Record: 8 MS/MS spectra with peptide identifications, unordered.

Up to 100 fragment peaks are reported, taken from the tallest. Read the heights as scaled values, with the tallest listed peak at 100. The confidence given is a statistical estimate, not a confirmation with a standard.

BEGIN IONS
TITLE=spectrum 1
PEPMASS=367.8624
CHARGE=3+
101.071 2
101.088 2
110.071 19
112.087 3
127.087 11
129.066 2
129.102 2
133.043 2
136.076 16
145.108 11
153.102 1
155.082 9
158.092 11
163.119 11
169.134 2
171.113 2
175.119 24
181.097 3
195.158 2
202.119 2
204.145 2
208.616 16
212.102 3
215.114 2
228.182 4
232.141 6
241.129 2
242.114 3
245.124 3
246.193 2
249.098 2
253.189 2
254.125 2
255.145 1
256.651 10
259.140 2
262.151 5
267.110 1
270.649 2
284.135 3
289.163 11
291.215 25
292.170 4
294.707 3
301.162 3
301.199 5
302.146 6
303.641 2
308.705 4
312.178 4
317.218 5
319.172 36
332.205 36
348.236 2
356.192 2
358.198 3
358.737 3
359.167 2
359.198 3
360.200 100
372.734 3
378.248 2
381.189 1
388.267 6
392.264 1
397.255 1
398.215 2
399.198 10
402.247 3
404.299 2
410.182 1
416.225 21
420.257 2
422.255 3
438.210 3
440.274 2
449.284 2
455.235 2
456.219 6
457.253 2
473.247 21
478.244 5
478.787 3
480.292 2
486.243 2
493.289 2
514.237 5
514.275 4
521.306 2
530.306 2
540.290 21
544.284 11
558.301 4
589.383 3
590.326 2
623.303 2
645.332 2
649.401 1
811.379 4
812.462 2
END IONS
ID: [+144.1021]-SGAPTAGPGSR - high
Calculated monoisotopic mass: 1100.5696 Da
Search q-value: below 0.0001
Matched peaks: y1 (175.119); y2 (262.151); y3 (319.172); y4 (416.225); y4++ (208.616); y5 (473.247); y6 (544.284); y7 (645.332); b1 (232.141); b2 (289.163); b3 (360.200); b4 (457.253); b5 (558.301); y1-NH3 (158.092); y2-NH3 (245.124); y3-H2O (301.162); y3-NH3 (302.146); y4-H2O (398.215); y4-NH3 (399.198); y5-H2O (455.235); y5-NH3 (456.219); b5-H2O (540.290); a1 (204.145); a3 (332.205); a5 (530.306); int. GA-CO (101.071); int. GP-CO (127.087); int. GA (129.066); int. GP (155.082); int. GPG (212.102); int. PGS (242.114); imm R-NH3 (112.087); intact tag (145.108)

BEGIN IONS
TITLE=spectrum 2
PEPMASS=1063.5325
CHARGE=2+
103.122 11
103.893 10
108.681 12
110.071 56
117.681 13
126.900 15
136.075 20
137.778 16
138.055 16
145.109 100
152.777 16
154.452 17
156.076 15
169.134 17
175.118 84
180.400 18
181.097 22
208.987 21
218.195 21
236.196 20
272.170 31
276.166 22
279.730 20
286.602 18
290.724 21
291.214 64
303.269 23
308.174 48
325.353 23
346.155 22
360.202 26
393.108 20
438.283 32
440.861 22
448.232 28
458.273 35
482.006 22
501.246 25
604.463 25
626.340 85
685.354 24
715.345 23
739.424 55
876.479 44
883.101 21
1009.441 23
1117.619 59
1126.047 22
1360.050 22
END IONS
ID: [+144.1021]-YSPMEQEIQHLGGVHTR - fairly high
Calculated monoisotopic mass: 2125.0497 Da
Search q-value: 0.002
Matched peaks: y1 (175.118); y2 (276.166); y6 (626.340); y7 (739.424); y8 (876.479); y10 (1117.619); b1 (308.174); b7 (1009.441); imm H (110.071); imm Y (136.075); intact tag (145.109)

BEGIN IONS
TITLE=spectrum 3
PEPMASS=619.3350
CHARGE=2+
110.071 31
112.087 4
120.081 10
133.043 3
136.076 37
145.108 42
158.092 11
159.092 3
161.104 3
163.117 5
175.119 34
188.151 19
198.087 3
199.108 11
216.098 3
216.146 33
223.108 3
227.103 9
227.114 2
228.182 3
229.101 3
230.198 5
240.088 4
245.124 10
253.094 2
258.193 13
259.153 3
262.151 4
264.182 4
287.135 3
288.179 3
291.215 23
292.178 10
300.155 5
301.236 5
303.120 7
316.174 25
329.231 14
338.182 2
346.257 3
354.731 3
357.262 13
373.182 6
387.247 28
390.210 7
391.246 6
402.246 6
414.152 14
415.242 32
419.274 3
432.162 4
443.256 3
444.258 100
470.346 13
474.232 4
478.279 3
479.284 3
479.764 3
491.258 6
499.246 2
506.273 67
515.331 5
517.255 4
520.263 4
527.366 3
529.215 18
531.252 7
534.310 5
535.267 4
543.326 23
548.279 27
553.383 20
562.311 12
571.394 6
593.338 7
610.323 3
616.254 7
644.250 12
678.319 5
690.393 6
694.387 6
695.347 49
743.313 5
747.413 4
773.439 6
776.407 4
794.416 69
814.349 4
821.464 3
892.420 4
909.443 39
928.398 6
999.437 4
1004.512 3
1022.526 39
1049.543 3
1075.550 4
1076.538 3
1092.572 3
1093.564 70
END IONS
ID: [+144.1021]-ALDVFGTGASR - high
Calculated monoisotopic mass: 1236.6584 Da
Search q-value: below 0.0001
Matched peaks: y1 (175.119); y2 (262.151); y4 (390.210); y5 (491.258); y6 (548.279); y7 (695.347); y8 (794.416); y9 (909.443); y10 (1022.526); b1 (216.146); b2 (329.231); b3 (444.258); b4 (543.326); b5 (690.393); b6 (747.413); y1-NH3 (158.092); y2-NH3 (245.124); y4-NH3 (373.182); y5-NH3 (474.232); y6-NH3 (531.252); y7-NH3 (678.319); y8-H2O (776.407); y9-NH3 (892.420); y10-H2O (1004.512); a1 (188.151); a2 (301.236); a4 (515.331); int. GTG-H2O (198.087); int. GTG (216.098); int. GTGA (287.135); imm R-NH3 (112.087); imm F (120.081); intact tag (145.108)

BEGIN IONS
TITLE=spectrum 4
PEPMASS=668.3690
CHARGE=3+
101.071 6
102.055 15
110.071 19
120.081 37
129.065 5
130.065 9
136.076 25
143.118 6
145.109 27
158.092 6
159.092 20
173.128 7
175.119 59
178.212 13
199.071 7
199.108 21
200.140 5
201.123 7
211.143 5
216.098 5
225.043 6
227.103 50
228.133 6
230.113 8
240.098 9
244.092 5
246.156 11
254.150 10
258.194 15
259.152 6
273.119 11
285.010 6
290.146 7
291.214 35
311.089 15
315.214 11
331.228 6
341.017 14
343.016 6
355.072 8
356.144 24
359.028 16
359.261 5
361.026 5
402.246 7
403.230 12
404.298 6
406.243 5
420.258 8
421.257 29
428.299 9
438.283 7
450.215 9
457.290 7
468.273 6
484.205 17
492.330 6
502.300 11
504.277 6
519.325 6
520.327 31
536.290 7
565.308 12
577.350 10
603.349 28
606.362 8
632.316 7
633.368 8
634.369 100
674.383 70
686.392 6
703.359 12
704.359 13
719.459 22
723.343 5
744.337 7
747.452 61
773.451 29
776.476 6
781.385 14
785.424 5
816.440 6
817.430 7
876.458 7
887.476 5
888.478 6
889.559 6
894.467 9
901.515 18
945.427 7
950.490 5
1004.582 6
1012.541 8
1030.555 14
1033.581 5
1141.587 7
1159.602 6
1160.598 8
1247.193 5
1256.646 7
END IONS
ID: [+144.1021]-LYVGGLPEEQVATVLDR - high
Calculated monoisotopic mass: 2002.0857 Da
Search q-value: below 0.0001
Matched peaks: y1 (175.119); y2 (290.146); y3 (403.230); y4 (502.300); y5 (603.349); y6 (674.383); y7 (773.451); y8 (901.515); y9 (1030.555); y10 (1159.602); y11 (1256.646); b1 (258.194); b2 (421.257); b3 (520.327); b4 (577.350); b5 (634.369); b6 (747.452); y1-NH3 (158.092); y2-NH3 (273.119); y9-H2O (1012.541); y10-H2O (1141.587); a3 (492.330); a6 (719.459); int. TV-CO (173.128); int. PE-CO (199.108); int. QV-CO (200.140); int. TV (201.123); int. LP (211.143); int. PE (227.103); int. QV (228.133); int. PEE (356.144); int. PEEQ (484.205); imm Q (101.071); imm E (102.055); imm Y (136.076); intact tag (145.109); y10 13C (1160.598)

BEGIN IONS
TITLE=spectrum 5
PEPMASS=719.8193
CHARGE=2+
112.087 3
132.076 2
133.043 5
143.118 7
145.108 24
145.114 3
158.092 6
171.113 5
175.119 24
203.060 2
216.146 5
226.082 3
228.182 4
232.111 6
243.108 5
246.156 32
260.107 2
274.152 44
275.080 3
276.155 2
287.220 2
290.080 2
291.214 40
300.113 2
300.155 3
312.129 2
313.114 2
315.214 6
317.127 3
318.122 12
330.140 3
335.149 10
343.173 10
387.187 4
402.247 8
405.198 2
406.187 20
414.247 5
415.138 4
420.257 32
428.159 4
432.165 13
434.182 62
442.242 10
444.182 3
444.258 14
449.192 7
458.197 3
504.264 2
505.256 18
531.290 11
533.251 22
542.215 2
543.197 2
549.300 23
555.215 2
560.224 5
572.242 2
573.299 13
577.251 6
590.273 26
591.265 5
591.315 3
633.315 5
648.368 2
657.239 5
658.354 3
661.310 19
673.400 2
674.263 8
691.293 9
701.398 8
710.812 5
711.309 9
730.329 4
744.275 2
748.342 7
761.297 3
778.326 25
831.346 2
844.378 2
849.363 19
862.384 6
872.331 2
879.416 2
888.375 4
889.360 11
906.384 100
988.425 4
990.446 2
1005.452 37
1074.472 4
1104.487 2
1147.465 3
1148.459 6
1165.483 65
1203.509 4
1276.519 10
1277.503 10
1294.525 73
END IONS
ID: [+144.1021]-EC[+57.0215]VGASNQNC[+57.0215]R - high
Calculated monoisotopic mass: 1437.6211 Da
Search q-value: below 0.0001
Matched peaks: y1 (175.119); y2 (335.149); y3 (449.192); y4 (577.251); y5 (691.293); y6 (778.326); y7 (849.363); y8 (906.384); y9 (1005.452); y10 (1165.483); b1 (274.152); b2 (434.182); b3 (533.251); b4 (590.273); b5 (661.310); b6 (748.342); b7 (862.384); b8 (990.446); b9 (1104.487); y1-NH3 (158.092); y2-NH3 (318.122); y3-NH3 (432.165); y4-NH3 (560.224); y5-NH3 (674.263); y6-NH3 (761.297); y7-H2O (831.346); y8-H2O (888.375); y8-NH3 (889.360); y9-NH3 (988.425); y10-H2O (1147.465); y10-NH3 (1148.459); b6-H2O (730.329); b7-H2O (844.378); a1 (246.156); a2 (406.187); a3 (505.256); a5 (633.315); precursor-H2O++ (710.812); precursor-NH3++ (711.309); int. C[+57.0215]V-CO (232.111); int. NQ (243.108); int. C[+57.0215]V (260.107); int. NC[+57.0215] (275.080); int. SNQ-H2O (312.129); int. C[+57.0215]VG (317.127); int. SNQ (330.140); int. SNQN (444.182); imm R-NH3 (112.087); imm C(cam) (133.043); intact tag (145.108)

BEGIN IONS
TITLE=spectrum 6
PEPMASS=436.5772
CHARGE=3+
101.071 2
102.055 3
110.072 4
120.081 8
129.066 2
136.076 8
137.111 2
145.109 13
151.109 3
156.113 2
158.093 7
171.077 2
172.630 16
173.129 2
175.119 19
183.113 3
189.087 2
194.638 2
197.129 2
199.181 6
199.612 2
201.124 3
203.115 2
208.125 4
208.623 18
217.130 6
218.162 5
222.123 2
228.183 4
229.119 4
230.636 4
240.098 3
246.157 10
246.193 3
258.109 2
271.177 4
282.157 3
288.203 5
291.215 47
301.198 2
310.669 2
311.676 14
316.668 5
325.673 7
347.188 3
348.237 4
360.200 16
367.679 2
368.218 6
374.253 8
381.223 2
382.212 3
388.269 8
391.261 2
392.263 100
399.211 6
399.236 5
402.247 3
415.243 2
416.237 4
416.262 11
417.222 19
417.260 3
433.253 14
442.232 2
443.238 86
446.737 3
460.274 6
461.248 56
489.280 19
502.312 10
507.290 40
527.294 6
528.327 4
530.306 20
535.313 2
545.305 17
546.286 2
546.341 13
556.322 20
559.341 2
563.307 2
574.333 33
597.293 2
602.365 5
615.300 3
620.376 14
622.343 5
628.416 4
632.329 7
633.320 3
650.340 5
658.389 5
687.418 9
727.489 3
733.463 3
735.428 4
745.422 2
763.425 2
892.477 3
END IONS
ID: [+144.1021]-RDFSLEQLR - high
Calculated monoisotopic mass: 1306.7115 Da
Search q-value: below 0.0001
Matched peaks: y1 (175.119); y2 (288.203); y3 (416.262); y4 (545.305); y5 (658.389); y6 (745.422); b1++ (151.109); b2 (416.237); b2++ (208.623); b3 (563.307); b3++ (282.157); b4 (650.340); b4++ (325.673); b5 (763.425); b5++ (382.212); b6++ (446.737); y1-NH3 (158.093); y2-NH3 (271.177); y3-NH3 (399.236); y4-H2O (527.294); b2-NH3 (399.211); b4-H2O (632.329); b4-H2O++ (316.668); a3 (535.313); a4 (622.343); a5 (735.428); imm Q (101.071); imm E (102.055); imm F (120.081); intact tag (145.109)

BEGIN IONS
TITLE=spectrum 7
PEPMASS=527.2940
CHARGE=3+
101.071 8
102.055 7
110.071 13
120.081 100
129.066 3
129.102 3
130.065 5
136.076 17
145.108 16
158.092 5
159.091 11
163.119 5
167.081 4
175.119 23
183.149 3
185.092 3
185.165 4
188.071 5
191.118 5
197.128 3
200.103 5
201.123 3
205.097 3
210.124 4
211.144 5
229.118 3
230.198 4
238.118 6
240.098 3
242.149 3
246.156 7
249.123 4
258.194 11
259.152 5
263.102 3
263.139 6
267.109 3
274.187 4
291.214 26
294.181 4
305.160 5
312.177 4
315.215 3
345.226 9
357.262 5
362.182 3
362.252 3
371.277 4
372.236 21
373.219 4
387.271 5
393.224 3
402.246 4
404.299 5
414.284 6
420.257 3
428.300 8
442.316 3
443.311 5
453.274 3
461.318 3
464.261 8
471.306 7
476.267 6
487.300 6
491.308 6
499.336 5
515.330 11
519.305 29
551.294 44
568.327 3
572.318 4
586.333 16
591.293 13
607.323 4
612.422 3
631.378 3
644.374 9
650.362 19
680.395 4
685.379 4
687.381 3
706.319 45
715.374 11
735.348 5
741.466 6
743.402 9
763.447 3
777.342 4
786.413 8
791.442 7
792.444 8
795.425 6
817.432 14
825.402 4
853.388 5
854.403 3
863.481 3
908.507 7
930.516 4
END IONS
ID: [+144.1021]-NIFPSNLVSAAFR - high
Calculated monoisotopic mass: 1578.8640 Da
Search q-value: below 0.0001
Matched peaks: y1 (175.119); y3 (393.224); y4 (464.261); y5 (551.294); y6 (650.362); y7 (763.447); b1 (259.152); b2 (372.236); b3 (519.305); b6 (817.432); b7 (930.516); y1-NH3 (158.092); y2-NH3 (305.160); y7-H2O++ (373.219); b5-H2O (685.379); a3 (491.308); imm F (120.081); intact tag (145.108)

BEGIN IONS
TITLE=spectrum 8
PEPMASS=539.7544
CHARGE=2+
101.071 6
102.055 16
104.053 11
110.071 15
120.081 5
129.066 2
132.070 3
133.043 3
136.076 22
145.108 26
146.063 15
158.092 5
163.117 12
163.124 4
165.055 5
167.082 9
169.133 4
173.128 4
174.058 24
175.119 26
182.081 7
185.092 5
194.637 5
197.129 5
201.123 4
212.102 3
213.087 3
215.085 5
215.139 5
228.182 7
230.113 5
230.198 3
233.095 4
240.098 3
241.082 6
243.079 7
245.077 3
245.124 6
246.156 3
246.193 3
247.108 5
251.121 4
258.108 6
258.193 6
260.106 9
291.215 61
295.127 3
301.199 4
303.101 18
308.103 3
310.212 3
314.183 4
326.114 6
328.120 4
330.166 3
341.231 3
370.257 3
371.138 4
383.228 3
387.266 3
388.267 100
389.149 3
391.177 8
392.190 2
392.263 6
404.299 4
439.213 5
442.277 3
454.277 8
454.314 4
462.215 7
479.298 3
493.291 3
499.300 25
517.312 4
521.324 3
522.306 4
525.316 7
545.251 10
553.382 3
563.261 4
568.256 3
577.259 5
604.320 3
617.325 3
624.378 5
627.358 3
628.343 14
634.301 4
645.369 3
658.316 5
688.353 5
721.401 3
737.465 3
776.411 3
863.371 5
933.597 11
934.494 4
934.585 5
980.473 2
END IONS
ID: [+42.0106]-MEMQEPK[+144.1021] - high
Calculated monoisotopic mass: 1077.4957 Da
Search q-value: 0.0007
Matched peaks: y1 (291.215); y2 (388.267); y3 (517.312); y4 (645.369); y5 (776.411); b1 (174.058); b2 (303.101); y2-H2O (370.257); y3-H2O (499.300); y4-H2O (627.358); y4-NH3 (628.343); y4-H2O++ (314.183); a1 (146.063); int. EMQ-H2O (371.138); int. EMQ (389.149); imm Q (101.071); imm E (102.055); imm M (104.053); intact tag (145.108)

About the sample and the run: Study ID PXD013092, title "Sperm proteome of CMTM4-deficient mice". Sample organism: Mus musculus. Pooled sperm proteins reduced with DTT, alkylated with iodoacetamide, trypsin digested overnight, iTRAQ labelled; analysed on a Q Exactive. Sample details: material: sperm; itraq mix: Cmtm4 knockout and wild type. For digestion, trypsin was used. The spectra were recorded on Q Exactive.